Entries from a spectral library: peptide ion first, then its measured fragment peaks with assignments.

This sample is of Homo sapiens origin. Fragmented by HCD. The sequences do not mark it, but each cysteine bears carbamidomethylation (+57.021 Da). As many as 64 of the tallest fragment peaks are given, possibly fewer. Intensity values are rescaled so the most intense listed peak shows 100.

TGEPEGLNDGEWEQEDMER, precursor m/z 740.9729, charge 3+
129.067, 6.7; 130.050, 6.0; 130.066, 22.4; 132.081, 14.3; 143.118, 7.1; 159.077, 27.4 [b2]; 159.092, 78.6 [imm W]; 159.104, 5.4; 170.046, 9.6; 170.061, 24.6;
175.120, 44.7 [y1]; 187.072, 46.2 [internal GE]; 187.087, 6.5; 199.109, 5.7 [internal EP-CO]; 216.101, 4.9; 225.104, 6.1; 227.104, 20.9 [internal EP]; 240.099, 7.8 [internal EQ-H2O]; 245.078, 12.8 [internal ED]; 252.099, 5.5;
258.111, 20.6 [internal EQ]; 270.109, 5.2 [b3-H2O]; 281.053, 5.6; 284.126, 13.9 [internal GEP]; 288.121, 14.7 [b3]; 298.105, 7.8; 299.063, 18.6; 299.103, 13.6; 304.163, 17.3 [y2]; 309.119, 4.9;
316.130, 16.5 [internal EW]; 337.114, 5.8; 355.126, 21.3; 395.162, 11.5 [y6-H2O^2]; 433.218, 30.4; 435.205, 55.2 [y3]; 484.172, 14.2; 494.261, 13.6; 502.183, 6.0 [internal EQED]; 546.301, 21.7;
550.232, 53.4 [y4]; 626.278, 12.9 [internal PEGLND]; 633.334, 48.5; 661.267, 14.6 [y5-H2O]; 662.262, 5.4; 666.304, 7.0; 679.274, 49.0 [y5]; 684.317, 14.5 [b7]; 780.403, 49.1; 789.322, 18.3 [y6-H2O];
790.307, 34.3 [y6-NH3]; 795.331, 5.7; 807.334, 65.4 [y6]; 881.451, 100.0; 901.345, 6.0; 918.368, 16.4 [y7-H2O]; 936.375, 51.6 [y7]; 980.526, 56.0; 1081.460, 6.1; 1099.461, 14.8 [b11];
1109.554, 5.6; 1122.457, 17.7 [y8]; 1166.582, 17.4; 2024.079, 5.7
Confidence: 0.99

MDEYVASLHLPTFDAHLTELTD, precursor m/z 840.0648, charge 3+
110.071, 50.5 [imm H]; 134.045, 32.8 [y1]; 136.076, 18.3 [imm Y]; 141.065, 15.1 [internal AS-H2O]; 159.076, 18.1 [internal AS]; 174.058, 14.5; 175.118, 21.4; 187.070, 23.0 [internal DA]; 201.068, 19.3; 215.138, 16.4 [internal LT];
217.081, 25.5 [y2-H2O]; 217.136, 13.9; 219.080, 36.7 [a2]; 235.092, 75.3 [y2]; 245.077, 28.3 [internal DE]; 247.075, 100.0 [b2]; 251.150, 30.7 [internal LH]; 290.145, 19.3; 293.113, 8.5 [internal EY]; 338.181, 19.5 [internal SLH];
376.117, 84.9 [b3]; 408.139, 28.5 [internal DEY]; 409.217, 27.2 [internal ASLH]; 494.309, 13.1; 511.185, 20.2 [a4]; 522.302, 31.3; 539.179, 26.8 [b4]; 621.370, 19.0; 669.295, 17.6 [internal PTFDAH]; 767.393, 12.3;
782.380, 27.8; 784.428, 13.6; 800.393, 8.3; 805.416, 11.8; 817.420, 7.5; 898.451, 14.7; 899.437, 14.5 [y8]; 900.422, 16.9; 913.481, 14.8; 914.427, 21.3 [b16^2];
931.971, 7.6 [y17-H2O^2]; 940.970, 7.9 [y17^2]; 970.969, 17.6 [b17^2]; 990.501, 14.9 [y18^2]; 1012.476, 24.0 [b18-H2O^2]; 1021.011, 8.2; 1021.486, 14.9 [b18^2]; 1028.512, 8.8; 1046.466, 7.6 [b9]; 1072.032, 19.8 [y19^2];
1077.004, 16.0 [b19-H2O^2]; 1077.507, 28.1 [b19-H2O^2+i]; 1086.007, 34.2 [b19^2]; 1125.562, 32.3; 1127.557, 13.1 [y20-H2O^2]; 1136.556, 7.5 [y20^2]; 1142.543, 18.3 [b20^2]; 1159.541, 14.5 [b10]; 1160.564, 11.3; 1185.047, 7.6;
1194.072, 17.4 [y21^2]; 1341.628, 8.3 [y12-H2O]; 1359.646, 51.6 [y12]; 1472.715, 14.1 [y13]
Confidence: 0.99